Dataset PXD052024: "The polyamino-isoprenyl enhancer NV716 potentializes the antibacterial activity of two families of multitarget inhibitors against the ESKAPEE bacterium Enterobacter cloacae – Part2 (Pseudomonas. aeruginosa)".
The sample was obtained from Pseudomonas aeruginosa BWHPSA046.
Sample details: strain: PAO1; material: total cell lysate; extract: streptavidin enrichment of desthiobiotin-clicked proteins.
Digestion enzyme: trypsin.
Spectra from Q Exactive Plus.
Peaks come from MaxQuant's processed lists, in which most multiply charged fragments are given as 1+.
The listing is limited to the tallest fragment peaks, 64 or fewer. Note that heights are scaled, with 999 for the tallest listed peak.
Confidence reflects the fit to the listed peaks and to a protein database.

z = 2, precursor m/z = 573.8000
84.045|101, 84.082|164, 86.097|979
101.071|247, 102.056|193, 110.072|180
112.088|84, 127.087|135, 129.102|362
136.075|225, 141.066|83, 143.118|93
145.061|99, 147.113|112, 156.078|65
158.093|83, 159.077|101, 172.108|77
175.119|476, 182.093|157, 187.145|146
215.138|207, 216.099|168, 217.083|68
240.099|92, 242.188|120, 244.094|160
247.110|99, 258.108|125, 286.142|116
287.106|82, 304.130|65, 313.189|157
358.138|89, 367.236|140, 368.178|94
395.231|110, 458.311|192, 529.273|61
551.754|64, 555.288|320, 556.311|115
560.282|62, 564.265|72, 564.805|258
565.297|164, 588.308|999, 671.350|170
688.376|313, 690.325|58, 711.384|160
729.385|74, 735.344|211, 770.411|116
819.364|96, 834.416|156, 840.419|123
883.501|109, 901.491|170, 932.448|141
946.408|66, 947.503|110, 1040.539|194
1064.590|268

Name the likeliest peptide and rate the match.
1. QALVM(ox)PSTQR, probability 0.99

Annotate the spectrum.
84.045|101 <imm(Q-NH3)>, 84.082|164 <?>, 86.097|979 <imm(L/I)>
101.071|247 <a(1)>, 102.056|193 <?>, 110.072|180 <?>
112.088|84 <imm(R-NH3)>, 127.087|135 <?>, 129.102|362 <?>
136.075|225 <?>, 141.066|83 <?>, 143.118|93 <?>
145.061|99 <?>, 147.113|112 <?>, 156.078|65 <?>
158.093|83 <y(1)-NH3>, 159.077|101 <?>, 172.108|77 <a(2)>
175.119|476 <y(1)>, 182.093|157 <b(2)-H2O>, 187.145|146 <?>
215.138|207 <?>, 216.099|168 <?>, 217.083|68 <?>
240.099|92 <?>, 242.188|120 <?>, 244.094|160 <?>
247.110|99 <internal VM(ox)>, 258.108|125 <?>, 286.142|116 <y(5)-NH3²⁺>
287.106|82 <?>, 304.130|65 <?>, 313.189|157 <b(3)>
358.138|89 <?>, 367.236|140 <?>, 368.178|94 <y(6)²⁺>
395.231|110 <b(4)-NH3>, 458.311|192 <?>, 529.273|61 <?>
551.754|64 <?>, 555.288|320 <?>, 556.311|115 <?>
560.282|62 <?>, 564.265|72 <?>, 564.805|258 <p-H2O²⁺>
565.297|164 <p-NH3²⁺>, 588.308|999 <y(5)>, 671.350|170 <y(6)-CH4SO>
688.376|313 <?>, 690.325|58 <?>, 711.384|160 <?>
729.385|74 <?>, 735.344|211 <y(6)>, 770.411|116 <?>
819.364|96 <?>, 834.416|156 <y(7)>, 840.419|123 <?>
883.501|109 <y(8)-CH4SO>, 901.491|170 <?>, 932.448|141 <?>
946.408|66 <?>, 947.503|110 <y(8)>, 1040.539|194 <?>
1064.590|268 <?>

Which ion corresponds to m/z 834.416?
At m/z 834.416: y(7), corresponding to the last 7 residues (VMPSTQR), charge 1+.